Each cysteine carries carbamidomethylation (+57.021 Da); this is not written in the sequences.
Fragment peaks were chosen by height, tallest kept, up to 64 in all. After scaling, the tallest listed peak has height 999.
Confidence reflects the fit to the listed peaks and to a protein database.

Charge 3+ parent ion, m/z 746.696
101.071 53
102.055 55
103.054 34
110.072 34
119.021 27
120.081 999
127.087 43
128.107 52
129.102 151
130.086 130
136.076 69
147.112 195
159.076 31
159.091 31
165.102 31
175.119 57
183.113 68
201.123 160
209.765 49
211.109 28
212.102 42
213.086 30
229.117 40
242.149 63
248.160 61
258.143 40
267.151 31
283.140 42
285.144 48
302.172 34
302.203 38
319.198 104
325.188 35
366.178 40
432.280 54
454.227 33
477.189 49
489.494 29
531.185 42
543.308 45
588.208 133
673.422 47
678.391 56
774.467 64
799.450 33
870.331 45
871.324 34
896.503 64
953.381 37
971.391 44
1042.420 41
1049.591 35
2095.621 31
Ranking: {"GPTGCDPGQTAFFQTLQIATK": "90%"}
PTMs: only the fixed ones | Elemental formula: C98H152N26O32S | Calculated mass: 2237.0787 Da | Matched intensity: 66% | Taxon: Phaeodactylum tricornutum | Measured neutral mass: 2237.066 Da | Residues the ladder does not order: G1-D6, P7-Q9, F13-Q14, L16-Q17
Marked peaks: immonium F = 120.081, y1 = 147.112, y1-H2O = 129.102, b6 = 588.208, y1-NH3 = 130.086, y3 = 319.198, y7 = 774.467, LQ internal = 242.149, y2 = 248.160, y4 = 432.280, immonium Q = 101.071, y6 = 673.422, y5-NH3 = 543.308, b9 = 870.331, b10 = 971.391, a2 = 127.087, PTGCD internal = 531.185, PGQ internal = 283.140, b11 = 1042.420, AFF internal = 366.178, b10-H2O = 953.381, y9 = 1049.591, y3-NH3 = 302.172, TG internal = 159.076, DP internal = 213.086

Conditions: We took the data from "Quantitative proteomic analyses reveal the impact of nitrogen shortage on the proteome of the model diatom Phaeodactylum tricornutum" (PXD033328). Species sampled: Phaeodactylum tricornutum. The sample: strain: Pt1 CCMP2561; material: cells; time: 7 days. For digestion, trypsin was used. The spectra come from Q Exactive HF, and fragmentation was by HCD.